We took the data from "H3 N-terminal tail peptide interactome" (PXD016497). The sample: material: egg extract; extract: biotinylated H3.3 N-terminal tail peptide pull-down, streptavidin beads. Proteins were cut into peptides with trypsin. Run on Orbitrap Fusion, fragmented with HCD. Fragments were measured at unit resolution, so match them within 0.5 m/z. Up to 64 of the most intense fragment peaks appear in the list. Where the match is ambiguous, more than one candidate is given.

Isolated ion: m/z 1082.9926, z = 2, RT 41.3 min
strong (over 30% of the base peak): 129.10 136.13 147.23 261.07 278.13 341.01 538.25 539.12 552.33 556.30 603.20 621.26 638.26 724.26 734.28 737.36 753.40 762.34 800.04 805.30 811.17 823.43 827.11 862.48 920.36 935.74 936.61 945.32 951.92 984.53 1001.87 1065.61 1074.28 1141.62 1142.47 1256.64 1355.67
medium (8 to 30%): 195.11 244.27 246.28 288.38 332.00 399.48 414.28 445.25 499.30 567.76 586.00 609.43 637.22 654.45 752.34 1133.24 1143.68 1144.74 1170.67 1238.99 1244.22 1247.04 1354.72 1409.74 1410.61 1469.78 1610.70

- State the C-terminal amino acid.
  Lysine, written K.

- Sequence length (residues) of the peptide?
  Peptide length = 18 residues.

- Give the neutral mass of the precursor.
  2163.971 Da, obtained as 2 × (m/z − 1.00728).

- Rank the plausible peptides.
  YNSSDEDNVSQVRDFYVK
Certainty: 0.99
Alternatives: none close

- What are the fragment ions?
  y1-H2O = 129.10; y1 = 147.23; y2 = 246.28; b2-NH3 = 261.07; b2 = 278.13; y4-H2O = 538.25; y4 = 556.30; y13 2+ = 800.04; b7 = 811.17; p-H2O 2+ = 1074.28; y9 = 1141.62; y9 isotope = 1142.47; y11 = 1354.72; y12 = 1469.78

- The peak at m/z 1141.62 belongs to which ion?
  The peak at m/z 1141.62 comes from y9, that is, the last 9 residues (SQVRDFYVK), charge 1+.

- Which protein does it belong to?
  Catalase (cat.2.L, Q7SY90), residues 432 to 449 (other genes whose proteins hold it: 2).